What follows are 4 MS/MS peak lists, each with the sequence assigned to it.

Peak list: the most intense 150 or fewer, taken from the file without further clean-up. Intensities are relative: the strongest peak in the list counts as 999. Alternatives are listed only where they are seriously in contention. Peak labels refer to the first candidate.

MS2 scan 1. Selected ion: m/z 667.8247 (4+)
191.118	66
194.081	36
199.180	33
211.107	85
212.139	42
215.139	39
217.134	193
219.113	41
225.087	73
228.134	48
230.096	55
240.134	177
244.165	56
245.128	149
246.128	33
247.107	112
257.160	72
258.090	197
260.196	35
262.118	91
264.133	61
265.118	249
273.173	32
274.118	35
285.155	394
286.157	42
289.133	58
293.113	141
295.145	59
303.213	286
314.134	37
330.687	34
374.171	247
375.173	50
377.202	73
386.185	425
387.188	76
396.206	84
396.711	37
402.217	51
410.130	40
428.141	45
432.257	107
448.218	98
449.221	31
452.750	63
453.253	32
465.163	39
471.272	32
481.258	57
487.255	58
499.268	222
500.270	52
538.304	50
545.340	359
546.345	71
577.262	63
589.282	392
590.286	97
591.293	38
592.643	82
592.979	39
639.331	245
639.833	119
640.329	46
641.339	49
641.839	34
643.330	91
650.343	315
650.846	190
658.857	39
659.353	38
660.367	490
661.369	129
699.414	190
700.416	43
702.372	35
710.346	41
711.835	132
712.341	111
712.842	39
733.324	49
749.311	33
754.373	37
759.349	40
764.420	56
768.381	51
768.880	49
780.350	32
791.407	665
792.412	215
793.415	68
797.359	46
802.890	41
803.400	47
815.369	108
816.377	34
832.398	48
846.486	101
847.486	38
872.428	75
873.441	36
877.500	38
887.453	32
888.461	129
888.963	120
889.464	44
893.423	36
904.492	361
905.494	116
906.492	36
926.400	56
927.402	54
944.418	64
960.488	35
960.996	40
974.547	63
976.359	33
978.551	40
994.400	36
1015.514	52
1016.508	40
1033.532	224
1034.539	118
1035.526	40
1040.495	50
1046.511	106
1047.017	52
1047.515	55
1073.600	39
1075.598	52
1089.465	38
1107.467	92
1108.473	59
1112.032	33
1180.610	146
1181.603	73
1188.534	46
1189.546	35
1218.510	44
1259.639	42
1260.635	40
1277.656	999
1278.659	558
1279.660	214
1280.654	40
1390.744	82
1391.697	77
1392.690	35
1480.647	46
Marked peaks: int. PF-CO 217.134; int. PC[+57.0215]-CO 230.096; int. PF 245.128; a2 257.160; int. PC[+57.0215] 258.090; int. YE-CO 265.118; y4 2+ 273.173; b2 285.155; b2 isotope 286.157; int. C[+57.0215]K 289.133; int. YE 293.113; y2 303.213; y5 2+ 330.687; int. PFE 374.171; int. PFE isotope 375.173; int. PC[+57.0215]K 386.185; int. PC[+57.0215]K isotope 387.188; y6 2+ 396.206; y6 2+ isotope 396.711; int. C[+57.0215]KI 402.217; y3 432.257; b3 448.218; b3 isotope 449.221; y7 2+ 452.750; y7 2+ isotope 453.253; int. YEGD 465.163; int. IPFE 487.255; int. PC[+57.0215]KI 499.268; int. PC[+57.0215]KI isotope 500.270; y4 545.340; y4 isotope 546.345; b4 577.262; y14 3+ 592.643; y14 3+ isotope 592.979; y10 2+ 639.331; y10 2+ isotope 639.833; y10 2+ 2nd isotope 640.329; y5 660.367; y5 isotope 661.369; int. PFEIMD 733.324; b6 749.311; y6 791.407; y6 isotope 792.412; y6 2nd isotope 793.415; y14 2+ 888.461; y14 2+ isotope 888.963; y14 2+ 2nd isotope 889.464; y7 904.492; y7 isotope 905.494; y7 2nd isotope 906.492; y16 2+ 960.488; y16 2+ isotope 960.996; y8-H2O 1015.514; y8 1033.532; y8 isotope 1034.539; y18 2+ 1046.511; y18 2+ isotope 1047.017; y18 2+ 2nd isotope 1047.515; y9 1180.610; y9 isotope 1181.603; y10-H2O 1259.639; y10-H2O isotope 1260.635; y10 1277.656; y10 isotope 1278.659; y10 2nd isotope 1279.660; y10 3rd isotope 1280.654; y11 1390.744
Peptide call: [+43.0058]-IQYEGDGSPC[+57.0215]KIPFEIMDLEKR (85%)
Calculated monoisotopic mass: 2667.2673 Da
Intensity explained: 65%
Measured neutral mass: 2667.270 Da

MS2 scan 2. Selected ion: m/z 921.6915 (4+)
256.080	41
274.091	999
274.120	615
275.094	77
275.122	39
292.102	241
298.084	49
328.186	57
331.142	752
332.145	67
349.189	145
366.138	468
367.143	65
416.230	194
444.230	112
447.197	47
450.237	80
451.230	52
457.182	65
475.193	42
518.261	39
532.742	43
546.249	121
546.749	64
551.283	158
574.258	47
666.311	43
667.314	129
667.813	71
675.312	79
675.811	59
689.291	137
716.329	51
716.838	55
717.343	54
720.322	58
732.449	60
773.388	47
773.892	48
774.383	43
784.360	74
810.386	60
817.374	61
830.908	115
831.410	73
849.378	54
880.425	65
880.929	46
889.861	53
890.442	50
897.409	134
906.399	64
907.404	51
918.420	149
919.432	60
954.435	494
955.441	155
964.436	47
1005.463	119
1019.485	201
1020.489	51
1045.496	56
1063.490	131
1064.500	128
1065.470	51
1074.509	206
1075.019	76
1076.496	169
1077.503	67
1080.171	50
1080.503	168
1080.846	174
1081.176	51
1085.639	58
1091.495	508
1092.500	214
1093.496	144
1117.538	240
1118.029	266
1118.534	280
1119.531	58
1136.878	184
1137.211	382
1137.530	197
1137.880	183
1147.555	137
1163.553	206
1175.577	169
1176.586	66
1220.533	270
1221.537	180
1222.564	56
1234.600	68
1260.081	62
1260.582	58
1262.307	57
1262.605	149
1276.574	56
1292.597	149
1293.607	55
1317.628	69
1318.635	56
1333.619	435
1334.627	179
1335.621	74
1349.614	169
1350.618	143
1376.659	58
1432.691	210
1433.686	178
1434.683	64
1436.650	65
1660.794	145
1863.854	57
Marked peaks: b2 274.120; b2 isotope 275.122; int. VDI 328.186; b3 331.142; b3 isotope 332.145; y3 349.189; a4 416.230; b4 444.230; y4 450.237; b9 2+ 532.742; y10 2+ 546.249; y10 2+ isotope 546.749; y5 551.283; b12-H2O 2+ 666.311; y12 2+ 667.314; y12 2+ isotope 667.813; b12 2+ 675.312; b12 2+ isotope 675.811; b13-NH3 2+ 716.329; y13 2+ 716.838; y13 2+ isotope 717.343; y14 2+ 773.388; y14 2+ isotope 773.892; y7 810.386; y15 2+ 830.908; y15 2+ isotope 831.410; y16 2+ 880.425; y16 2+ isotope 880.929; y8 897.409; y9 954.435; y9 isotope 955.441; y19 2+ 1045.496; y30 3+ 1080.171; y30 3+ isotope 1080.503; y30 3+ 2nd isotope 1080.846; y30 3+ 3rd isotope 1081.176; y10 1091.495; y10 isotope 1092.500; y10 2nd isotope 1093.496; y21 2+ 1117.538; y32 3+ 1136.878; y32 3+ isotope 1137.211; b10 1163.553; y11 1220.533; y11 isotope 1221.537; y24 2+ 1260.081; y24 2+ isotope 1260.582; b11 1292.597; b11 isotope 1293.607; y12 1333.619; y12 isotope 1334.627; y12 2nd isotope 1335.621; b12 1349.614; b12 isotope 1350.618; y13 1432.691; y13 isotope 1433.686; y13 2nd isotope 1434.683; y15 1660.794
Peptide call: C[+57.0215]IGISN[+0.9840]RDFVEGVSGGSWVDIVLEHGSC[+57.0215]VTTMAK via the M+2 peak (90%)
Calculated monoisotopic mass: 3680.7273 Da
Intensity explained: 58%
Measured neutral mass: 3682.737 Da (M+2 peak)

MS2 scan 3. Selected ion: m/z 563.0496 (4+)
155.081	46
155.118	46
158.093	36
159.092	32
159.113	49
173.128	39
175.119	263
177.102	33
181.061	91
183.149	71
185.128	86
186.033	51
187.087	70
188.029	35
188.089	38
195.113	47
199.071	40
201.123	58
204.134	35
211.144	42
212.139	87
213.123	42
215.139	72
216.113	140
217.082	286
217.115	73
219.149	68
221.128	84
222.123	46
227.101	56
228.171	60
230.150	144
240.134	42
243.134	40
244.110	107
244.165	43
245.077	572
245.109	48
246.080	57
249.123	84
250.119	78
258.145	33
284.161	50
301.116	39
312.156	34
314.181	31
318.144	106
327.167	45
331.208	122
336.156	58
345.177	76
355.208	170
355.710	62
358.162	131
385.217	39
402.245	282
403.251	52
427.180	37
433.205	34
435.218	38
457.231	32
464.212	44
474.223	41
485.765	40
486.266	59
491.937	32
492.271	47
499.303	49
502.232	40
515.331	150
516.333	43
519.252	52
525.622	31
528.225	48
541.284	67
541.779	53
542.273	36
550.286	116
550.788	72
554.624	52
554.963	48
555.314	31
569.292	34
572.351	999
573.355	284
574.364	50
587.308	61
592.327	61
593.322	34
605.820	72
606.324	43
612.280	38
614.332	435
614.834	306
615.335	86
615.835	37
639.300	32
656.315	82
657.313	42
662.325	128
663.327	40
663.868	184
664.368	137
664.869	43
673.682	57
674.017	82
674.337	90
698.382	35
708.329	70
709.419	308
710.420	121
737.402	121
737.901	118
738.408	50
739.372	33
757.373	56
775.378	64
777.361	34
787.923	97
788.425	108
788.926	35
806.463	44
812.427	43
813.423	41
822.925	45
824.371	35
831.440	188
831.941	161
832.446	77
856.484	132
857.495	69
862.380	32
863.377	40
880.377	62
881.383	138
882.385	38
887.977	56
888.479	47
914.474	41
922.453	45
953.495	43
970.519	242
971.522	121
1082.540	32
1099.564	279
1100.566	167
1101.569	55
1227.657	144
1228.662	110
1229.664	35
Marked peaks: y1-NH3 158.093; int. LS-CO 173.128; y1 175.119; int. LA 185.128; int. LS 201.123; b2-H2O 212.139; b2-NH3 213.123; int. EL-CO 215.139; int. DE-CO 217.082; int. TF-CO 221.128; int. VK 228.171; b2 230.150; int. KE-H2O 240.134; int. EL 243.134; int. DE 245.077; int. DE isotope 246.080; int. TF 249.123; int. KE 258.145; y3-NH3 314.181; int. STF-H2O 318.144; b3-H2O 327.167; y3 331.208; int. STF 336.156; b3 345.177; y7 2+ 355.208; y7 2+ isotope 355.710; int. DEL 358.162; y4-NH3 385.217; y4 402.245; y4 isotope 403.251; b4 474.223; y9 2+ 485.765; y9 2+ isotope 486.266; y13 3+ 491.937; y13 3+ isotope 492.271; y5 515.331; y5 isotope 516.333; int. KENF 519.252; y14 3+ 525.622; y10-H2O 2+ 541.284; y10-NH3 2+ 541.779; y10 2+ 550.286; y10 2+ isotope 550.788; y15 3+ 554.624; y15 3+ isotope 554.963; b5-H2O 569.292; y6 572.351; y6 isotope 573.355; b5 587.308; y16 3+ 592.327; y11-NH3 2+ 605.820; y11-NH3 2+ isotope 606.324; y11 2+ 614.332; y11 2+ isotope 614.834; y11 2+ 2nd isotope 615.335; y11 2+ 3rd isotope 615.835; y12 2+ 663.868; y12 2+ isotope 664.368; y12 2+ 2nd isotope 664.869; y18 3+ 673.682; y18 3+ isotope 674.017; b6 674.337; y7 709.419; y7 isotope 710.420; y13 2+ 737.402; y13 2+ isotope 737.901; y13 2+ 2nd isotope 738.408; b7-H2O 757.373; b7 775.378; y14 2+ 787.923; y14 2+ isotope 788.425; y14 2+ 2nd isotope 788.926; y15-NH3 2+ 822.925; y15 2+ 831.440; y15 2+ isotope 831.941; y15 2+ 2nd isotope 832.446; y8 856.484; y8 isotope 857.495; y16 2+ 887.977; y16 2+ isotope 888.479; b8 922.453; y9-NH3 953.495; y9 970.519; y9 isotope 971.522; y10-NH3 1082.540; y10 1099.564; y10 isotope 1100.566; y10 2nd isotope 1101.569; y11 1227.657; y11 isotope 1228.662; y11 2nd isotope 1229.664
Peptide call: TKDELSTFVKENFHGLAGVR via the M+1 peak (99%)
Calculated monoisotopic mass: 2247.1648 Da
Intensity explained: 77%
Measured neutral mass: 2248.169 Da (M+1 peak)

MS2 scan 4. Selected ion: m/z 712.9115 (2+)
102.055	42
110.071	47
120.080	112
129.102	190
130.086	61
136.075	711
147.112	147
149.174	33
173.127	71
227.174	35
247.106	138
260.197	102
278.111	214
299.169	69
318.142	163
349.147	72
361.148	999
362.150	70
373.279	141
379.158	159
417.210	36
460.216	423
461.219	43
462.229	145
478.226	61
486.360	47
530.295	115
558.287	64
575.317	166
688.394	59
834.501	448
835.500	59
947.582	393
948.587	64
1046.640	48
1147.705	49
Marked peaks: y1-H2O 129.102; y1-NH3 130.086; Y immonium 136.075; y1 147.112; int. LL 227.174; y2 260.197; b2 278.111; int. LGQ 299.169; int. GQY 349.147; b3-H2O 361.148; b3-H2O isotope 362.150; y3 373.279; b3 379.158; b4-H2O 460.216; b4-H2O isotope 461.219; int. LGQY 462.229; b4 478.226; y4 486.360; y7 834.501; y7 isotope 835.500; y8 947.582; y8 isotope 948.587; y9 1046.640; y10 1147.705
Peptide call: [+43.0058]-AYTVLGQYLLLK (85%)
Calculated monoisotopic mass: 1423.8075 Da
Intensity explained: 82%
Measured neutral mass: 1423.808 Da

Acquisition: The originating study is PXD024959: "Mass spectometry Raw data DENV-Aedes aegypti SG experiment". Species listed for the study: Aedes aegypti and Dengue virus. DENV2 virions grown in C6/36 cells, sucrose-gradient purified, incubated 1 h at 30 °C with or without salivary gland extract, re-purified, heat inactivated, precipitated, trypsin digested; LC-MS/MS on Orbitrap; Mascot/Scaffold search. The digestion used trypsin.